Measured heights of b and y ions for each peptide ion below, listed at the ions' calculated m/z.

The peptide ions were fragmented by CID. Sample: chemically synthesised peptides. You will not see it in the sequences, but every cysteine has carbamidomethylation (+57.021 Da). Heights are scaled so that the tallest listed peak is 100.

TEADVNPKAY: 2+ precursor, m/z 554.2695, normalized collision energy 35
182.081	10	y(1)
231.098	41	b(2)
253.118	14	y(2)
302.135	10	b(3)
346.192	1	y(6)++
381.213	6	y(3)
403.706	1	y(7)++
417.162	13	b(4)
428.214	3	b(8)++
439.224	4	y(8)++
463.733	25	b(9)++
478.266	52	y(4)
503.746	2	y(9)++
516.230	22	b(5)
592.309	50	y(5)
630.273	22	b(6)
691.377	21	y(6)
727.326	1	b(7)
806.404	24	y(7)
855.421	18	b(8)
877.441	100	y(8)
926.458	20	b(9)
1006.484	1	y(9)

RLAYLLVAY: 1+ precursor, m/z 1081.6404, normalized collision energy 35
341.230	4	b(3)
352.187	1	y(3)
465.271	1	y(4)
504.293	10	b(4)
578.355	2	y(5)
617.377	16	b(5)
730.461	33	b(6)
741.418	1	y(6)
812.455	71	y(7)
829.529	48	b(7)
900.567	100	b(8)
925.539	1	y(8)

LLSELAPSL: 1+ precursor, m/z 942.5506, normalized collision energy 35
314.207	1	b(3)
316.187	8	y(3)
387.224	8	y(4)
443.250	4	b(4)
500.308	2	y(5)
556.334	5	b(5)
627.371	100	b(6)
629.350	1	y(6)
716.383	3	y(7)
724.424	4	b(7)
811.456	7	b(8)
829.467	1	y(8)

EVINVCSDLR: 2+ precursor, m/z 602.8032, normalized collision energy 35
175.119	2	y(1)
229.118	8	b(2)
288.203	12	y(2)
325.650	1	y(5)++
342.202	5	b(3)
375.184	1	y(6)++
403.230	5	y(3)
432.206	8	y(7)++
456.245	4	b(4)
488.748	32	y(8)++
490.262	22	y(4)
538.282	20	y(9)++
555.314	17	b(5)
650.293	100	y(5)
715.344	4	b(6)
749.361	25	y(6)
802.376	1	b(7)
863.404	43	y(7)
917.403	6	b(8)
976.488	20	y(8)
1030.487	1	b(9)
1075.556	1	y(9)

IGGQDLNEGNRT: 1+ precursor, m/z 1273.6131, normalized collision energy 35
356.193	1	b(4)
390.210	1	y(3)
447.231	13	y(4)
471.220	1	b(5)
576.274	2	y(5)
584.304	1	b(6)
690.317	3	y(6)
698.347	1	b(7)
803.401	100	y(7)
827.389	2	b(8)
884.411	1	b(9)
918.428	5	y(8)
998.454	2	b(10)
1046.486	1	y(9)
1103.508	16	y(10)
1154.555	26	b(11)
1160.529	4	y(11)

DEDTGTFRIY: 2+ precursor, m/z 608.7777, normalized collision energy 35
182.081	11	y(1)
245.077	13	b(2)
295.165	18	y(2)
350.195	1	y(5)++
360.104	11	b(3)
429.229	1	y(7)++
451.266	20	y(3)
461.151	27	b(4)
461.699	22	b(8)++
486.743	5	y(8)++
518.173	100	b(5)
518.241	100	b(9)++
598.335	21	y(4)
619.221	5	b(6)
699.382	13	y(5)
756.404	35	y(6)
766.289	7	b(7)
857.452	18	y(7)
922.390	36	b(8)
972.479	23	y(8)
1035.474	53	b(9)
1101.521	1	y(9)

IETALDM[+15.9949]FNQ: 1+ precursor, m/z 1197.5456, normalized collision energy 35
344.182	1	b(3)
408.188	1	y(3)
415.219	1	b(4)
528.303	3	b(5)
555.223	13	y(4)
643.330	10	b(6)
670.250	18	y(5)
783.334	16	y(6)
790.365	35	b(7)
854.371	16	y(7)
937.434	71	b(8)
955.419	60	y(8)
1051.476	100	b(9)
1084.462	3	y(9)

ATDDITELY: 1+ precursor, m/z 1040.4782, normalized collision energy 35
295.165	1	y(2)
403.146	3	b(4)
424.208	1	y(3)
516.230	8	b(5)
525.255	3	y(4)
617.278	5	b(6)
638.340	1	y(5)
746.320	32	b(7)
753.367	1	y(6)
859.404	100	b(8)
868.393	1	y(7)
969.441	1	y(8)